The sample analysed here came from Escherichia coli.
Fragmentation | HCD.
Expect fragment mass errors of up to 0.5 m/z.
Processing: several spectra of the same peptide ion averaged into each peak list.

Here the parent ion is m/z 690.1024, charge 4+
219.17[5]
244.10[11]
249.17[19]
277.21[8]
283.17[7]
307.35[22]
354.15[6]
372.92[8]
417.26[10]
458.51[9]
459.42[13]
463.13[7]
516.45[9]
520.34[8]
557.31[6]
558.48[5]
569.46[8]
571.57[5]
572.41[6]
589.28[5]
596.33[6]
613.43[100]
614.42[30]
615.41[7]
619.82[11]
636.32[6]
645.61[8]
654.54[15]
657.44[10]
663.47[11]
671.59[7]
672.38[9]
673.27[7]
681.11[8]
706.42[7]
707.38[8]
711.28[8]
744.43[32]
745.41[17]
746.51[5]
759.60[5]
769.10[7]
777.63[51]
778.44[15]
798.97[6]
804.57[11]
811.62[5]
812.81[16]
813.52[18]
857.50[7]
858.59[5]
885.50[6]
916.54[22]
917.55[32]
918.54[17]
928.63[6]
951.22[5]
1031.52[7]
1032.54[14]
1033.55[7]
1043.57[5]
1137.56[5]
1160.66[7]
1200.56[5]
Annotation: 249.17 a2, 277.21 b2, 307.35 y5++, 372.92 y6++, 417.26 y3, 516.45 y4, 596.33 y5-NH3, 613.43 y5, 614.42 y5 isotope, 707.38 b14++, 744.43 y6, 745.41 y6 isotope, 857.50 y7, 951.22 b19++, 1043.57 y9
Best candidate: LYPANATTNSSHGVTSIDAIMPVLER (strong)
Modified residues: none
Calculated mass: 2756.3803 Da
Matched intensity: 37%
Bonds covered: 8 of 25
Protein match: Dihydroorotase (pyrC, P05020)
Position in protein: 104-129
Protein's organism: Escherichia coli
Order taken from the database: L1-Y2, P3-V14, T15-I17, D18-A19, L24-R26